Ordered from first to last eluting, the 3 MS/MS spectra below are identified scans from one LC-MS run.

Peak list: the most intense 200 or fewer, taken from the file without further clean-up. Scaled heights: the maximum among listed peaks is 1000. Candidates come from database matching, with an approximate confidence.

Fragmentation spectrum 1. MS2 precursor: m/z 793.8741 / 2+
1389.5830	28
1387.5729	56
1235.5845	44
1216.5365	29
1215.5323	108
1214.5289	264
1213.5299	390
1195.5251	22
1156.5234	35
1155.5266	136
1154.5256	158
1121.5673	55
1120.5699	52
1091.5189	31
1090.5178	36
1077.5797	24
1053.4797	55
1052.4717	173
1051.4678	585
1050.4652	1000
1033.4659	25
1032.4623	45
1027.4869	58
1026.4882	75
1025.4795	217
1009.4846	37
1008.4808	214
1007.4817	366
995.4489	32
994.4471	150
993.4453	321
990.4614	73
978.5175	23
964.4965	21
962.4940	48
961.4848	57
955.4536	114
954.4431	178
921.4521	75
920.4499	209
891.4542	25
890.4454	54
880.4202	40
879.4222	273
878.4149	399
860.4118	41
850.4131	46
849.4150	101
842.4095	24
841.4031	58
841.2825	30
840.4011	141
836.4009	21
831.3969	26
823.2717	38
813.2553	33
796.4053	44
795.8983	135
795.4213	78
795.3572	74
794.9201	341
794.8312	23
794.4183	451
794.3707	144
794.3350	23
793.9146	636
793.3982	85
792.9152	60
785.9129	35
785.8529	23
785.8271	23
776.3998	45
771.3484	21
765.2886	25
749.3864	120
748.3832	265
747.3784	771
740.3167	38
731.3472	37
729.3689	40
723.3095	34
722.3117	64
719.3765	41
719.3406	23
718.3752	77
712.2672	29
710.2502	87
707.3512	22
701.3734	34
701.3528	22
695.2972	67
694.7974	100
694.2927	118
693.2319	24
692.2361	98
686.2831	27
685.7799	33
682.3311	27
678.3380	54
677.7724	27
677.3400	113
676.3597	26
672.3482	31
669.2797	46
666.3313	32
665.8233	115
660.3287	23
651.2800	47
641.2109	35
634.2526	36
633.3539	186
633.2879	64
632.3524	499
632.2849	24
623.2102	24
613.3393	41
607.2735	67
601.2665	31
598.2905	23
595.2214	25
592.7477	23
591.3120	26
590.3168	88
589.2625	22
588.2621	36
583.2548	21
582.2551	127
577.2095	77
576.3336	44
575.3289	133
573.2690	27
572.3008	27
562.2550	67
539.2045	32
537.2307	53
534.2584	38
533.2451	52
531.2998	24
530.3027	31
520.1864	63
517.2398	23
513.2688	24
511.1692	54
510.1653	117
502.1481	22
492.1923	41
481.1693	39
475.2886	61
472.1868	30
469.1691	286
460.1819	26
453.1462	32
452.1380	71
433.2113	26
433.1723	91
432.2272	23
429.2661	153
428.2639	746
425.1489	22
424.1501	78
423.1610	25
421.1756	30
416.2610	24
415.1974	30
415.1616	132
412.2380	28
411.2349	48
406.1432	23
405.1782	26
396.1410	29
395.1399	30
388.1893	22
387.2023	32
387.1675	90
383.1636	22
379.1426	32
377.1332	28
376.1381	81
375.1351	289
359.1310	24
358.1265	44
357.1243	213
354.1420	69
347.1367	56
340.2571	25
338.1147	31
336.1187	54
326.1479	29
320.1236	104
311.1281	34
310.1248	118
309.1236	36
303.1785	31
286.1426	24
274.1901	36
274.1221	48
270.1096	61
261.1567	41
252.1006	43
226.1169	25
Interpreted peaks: 303.1785 y2, 320.1236 b3, 415.1974 b4-H2O, 416.2610 y3, 433.2113 b4, 530.3027 y4, 534.2584 a5, 562.2550 b5, 613.3393 y5-CH4SO, 633.2879 b6, 677.3400 y5, 678.3380 y5 iso1, 776.3998 y6-CH4SO, 840.4011 y6, 841.4031 y6 iso1, 842.4095 y6 iso2, 890.4454 y7-CH4SO, 891.4542 y7-CH4SO iso1, 954.4431 y7, 955.4536 y7 iso1, 961.4848 y8-CH4SO, 962.4940 y8-CH4SO iso1, 1025.4795 y8, 1026.4882 y8 iso1, 1027.4869 y8 iso2, 1154.5256 y9, 1155.5266 y9 iso1, 1156.5234 y9 iso2
Proposed peptide: GDFLEANYM[Oxidation]NLQR (strong)
Precursor error: +8.9 ppm | Matched intensity: 11% | Neutral mass: 1585.734 Da

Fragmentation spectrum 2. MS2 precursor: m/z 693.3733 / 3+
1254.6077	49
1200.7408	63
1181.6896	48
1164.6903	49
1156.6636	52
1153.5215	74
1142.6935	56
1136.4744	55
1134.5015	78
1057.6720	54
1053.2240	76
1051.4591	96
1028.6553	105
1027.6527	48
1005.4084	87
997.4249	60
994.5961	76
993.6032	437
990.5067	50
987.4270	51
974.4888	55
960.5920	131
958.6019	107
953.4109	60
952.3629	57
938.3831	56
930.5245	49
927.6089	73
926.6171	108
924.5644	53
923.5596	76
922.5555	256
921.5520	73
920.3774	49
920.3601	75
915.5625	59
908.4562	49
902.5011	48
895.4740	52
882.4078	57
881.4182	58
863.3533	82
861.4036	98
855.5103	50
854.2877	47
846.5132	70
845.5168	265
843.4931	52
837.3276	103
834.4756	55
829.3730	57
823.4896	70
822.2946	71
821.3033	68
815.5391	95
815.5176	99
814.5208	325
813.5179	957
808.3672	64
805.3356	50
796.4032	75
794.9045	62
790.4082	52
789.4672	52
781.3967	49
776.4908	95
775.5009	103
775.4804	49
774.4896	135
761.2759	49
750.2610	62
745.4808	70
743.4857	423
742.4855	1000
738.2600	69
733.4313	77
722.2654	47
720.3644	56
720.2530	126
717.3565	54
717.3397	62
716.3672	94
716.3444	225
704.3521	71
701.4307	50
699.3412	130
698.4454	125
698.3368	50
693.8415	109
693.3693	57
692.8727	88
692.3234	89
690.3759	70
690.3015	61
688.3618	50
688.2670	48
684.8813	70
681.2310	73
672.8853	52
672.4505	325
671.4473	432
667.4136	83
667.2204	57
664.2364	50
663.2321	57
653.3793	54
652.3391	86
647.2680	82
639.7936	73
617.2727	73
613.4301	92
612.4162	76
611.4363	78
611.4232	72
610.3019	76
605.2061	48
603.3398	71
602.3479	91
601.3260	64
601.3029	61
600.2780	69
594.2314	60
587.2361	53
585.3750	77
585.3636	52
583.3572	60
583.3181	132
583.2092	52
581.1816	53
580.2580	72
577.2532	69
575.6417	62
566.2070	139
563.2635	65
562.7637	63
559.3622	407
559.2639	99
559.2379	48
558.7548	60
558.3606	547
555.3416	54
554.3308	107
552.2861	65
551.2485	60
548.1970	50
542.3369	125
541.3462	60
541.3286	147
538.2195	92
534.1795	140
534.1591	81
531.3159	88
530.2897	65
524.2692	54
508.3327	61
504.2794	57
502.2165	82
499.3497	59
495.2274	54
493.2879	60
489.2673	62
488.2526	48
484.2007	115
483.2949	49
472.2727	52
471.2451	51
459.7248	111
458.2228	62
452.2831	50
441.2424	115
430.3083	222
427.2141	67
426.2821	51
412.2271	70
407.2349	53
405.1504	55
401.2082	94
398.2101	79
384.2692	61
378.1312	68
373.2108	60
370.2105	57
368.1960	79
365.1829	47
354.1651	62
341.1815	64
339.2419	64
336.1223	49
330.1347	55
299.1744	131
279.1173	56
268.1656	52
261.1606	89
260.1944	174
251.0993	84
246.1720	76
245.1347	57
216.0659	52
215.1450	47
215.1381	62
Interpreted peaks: 215.1381 b2, 260.1944 y2, 299.1744 int IQG, 336.1223 int DYG, 370.2105 int AIQG, 430.3083 y4, 472.2727 b5, 541.3286 y5-NH3, 558.3606 y5, 583.3181 b6-H2O, 601.3260 b6, 671.4473 y6, 672.4505 y6 iso1, 672.8853 y13-H2O^2, 693.3693 precursor^3, 698.3368 b7-H2O, 716.3444 b7, 742.4855 y7, 743.4857 y7 iso1, 794.9045 y15-H2O^2, 813.5179 y8, 814.5208 y8 iso1, 815.5176 y8 iso2, 861.4036 b8-H2O, 926.6171 y9, 1027.6527 y10, 1051.4591 b10, 1134.5015 b11-H2O, 1142.6935 y11, 1181.6896 y12-H2O
Proposed peptide: TLVASEDYGDTLAAIQGLLK (very strong)
Precursor error: +1.8 ppm | Matched intensity: 32% | Neutral mass: 2077.098 Da

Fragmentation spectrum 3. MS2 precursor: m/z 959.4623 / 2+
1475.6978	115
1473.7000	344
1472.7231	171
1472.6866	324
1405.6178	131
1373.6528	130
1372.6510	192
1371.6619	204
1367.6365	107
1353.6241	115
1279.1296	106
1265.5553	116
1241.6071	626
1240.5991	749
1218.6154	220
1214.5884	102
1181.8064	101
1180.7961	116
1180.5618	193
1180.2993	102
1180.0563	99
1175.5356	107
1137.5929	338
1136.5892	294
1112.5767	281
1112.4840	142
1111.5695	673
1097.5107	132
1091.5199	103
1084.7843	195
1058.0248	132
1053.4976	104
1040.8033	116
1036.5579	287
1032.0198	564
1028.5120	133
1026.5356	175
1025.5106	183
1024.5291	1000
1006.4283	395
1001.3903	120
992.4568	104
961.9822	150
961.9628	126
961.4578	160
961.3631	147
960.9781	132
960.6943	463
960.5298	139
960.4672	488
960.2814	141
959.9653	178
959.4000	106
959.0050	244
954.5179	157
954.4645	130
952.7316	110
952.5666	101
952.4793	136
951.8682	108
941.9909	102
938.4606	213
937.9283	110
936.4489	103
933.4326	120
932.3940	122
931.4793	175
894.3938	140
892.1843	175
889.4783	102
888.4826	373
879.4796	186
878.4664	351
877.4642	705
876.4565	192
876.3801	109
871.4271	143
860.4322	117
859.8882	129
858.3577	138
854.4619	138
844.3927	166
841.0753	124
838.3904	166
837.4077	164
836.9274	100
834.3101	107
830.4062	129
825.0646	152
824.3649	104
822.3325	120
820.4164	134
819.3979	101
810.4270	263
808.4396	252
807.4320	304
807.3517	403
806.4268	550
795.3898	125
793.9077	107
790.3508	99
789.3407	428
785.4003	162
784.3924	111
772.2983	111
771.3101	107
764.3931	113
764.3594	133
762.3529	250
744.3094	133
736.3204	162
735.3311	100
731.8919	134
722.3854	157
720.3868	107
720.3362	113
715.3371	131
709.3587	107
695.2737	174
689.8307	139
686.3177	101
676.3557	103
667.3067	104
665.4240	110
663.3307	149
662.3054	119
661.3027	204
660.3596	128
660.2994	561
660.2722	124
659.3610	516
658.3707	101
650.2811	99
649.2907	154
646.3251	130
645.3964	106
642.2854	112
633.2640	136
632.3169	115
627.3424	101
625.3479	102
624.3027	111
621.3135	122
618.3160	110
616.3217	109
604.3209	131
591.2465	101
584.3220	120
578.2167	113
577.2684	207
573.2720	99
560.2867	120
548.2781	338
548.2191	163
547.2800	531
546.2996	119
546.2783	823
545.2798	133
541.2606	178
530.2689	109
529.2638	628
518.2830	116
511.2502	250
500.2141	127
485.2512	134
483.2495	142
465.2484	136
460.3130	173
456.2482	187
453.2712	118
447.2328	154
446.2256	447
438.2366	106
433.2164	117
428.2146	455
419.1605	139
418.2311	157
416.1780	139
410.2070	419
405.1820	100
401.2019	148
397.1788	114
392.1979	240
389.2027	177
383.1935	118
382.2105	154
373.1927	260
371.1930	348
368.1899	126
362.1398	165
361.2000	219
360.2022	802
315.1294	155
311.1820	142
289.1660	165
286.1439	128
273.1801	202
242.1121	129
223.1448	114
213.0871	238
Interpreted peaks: 289.1660 y3, 315.1294 b4-H2O, 360.2022 y4, 362.1398 int TME, 389.2027 int SSLT, 418.2311 a5, 428.2146 b5-H2O, 446.2256 b5, 447.2328 b5 iso1, 529.2638 b6-H2O, 530.2689 b6-H2O iso1, 546.2783 y5, 547.2800 y5 iso1, 548.2781 y5 iso2, 659.3610 y6, 660.2994 b7-H2O, 660.3596 y6 iso1, 661.3027 b7-H2O iso1, 662.3054 b7-H2O iso2, 686.3177 y12^2, 784.3924 y14-H2O^2, 789.3407 b8-H2O, 790.3508 b8-H2O iso1, 806.4268 y7, 807.3517 b8, 807.4320 y7 iso1, 808.4396 y7 iso2, 860.4322 y8-NH3, 871.4271 y16-H2O^2, 876.3801 b9-H2O, 877.4642 y8, 878.4664 y8 iso1, 894.3938 b9, 1024.5291 y9, 1111.5695 y10, 1112.4840 b11, 1112.5767 y10 iso1, 1240.5991 y11, 1241.6071 y11 iso1, 1353.6241 y12-H2O, 1371.6619 y12, 1472.6866 y13, 1473.7000 y13 iso1
Proposed peptide: SASSLTMESFAFLWAGGR (very strong)
Precursor error: +0.5 ppm | Matched intensity: 38% | Neutral mass: 1916.910 Da

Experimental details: The sample is from Homo sapiens. Conditions of this sample: material: cerebral cortex; clinical group: Alzheimer disease; extract: sarkosyl-insoluble fraction. For digestion, trypsin was used. Instrument used: timsTOF Pro.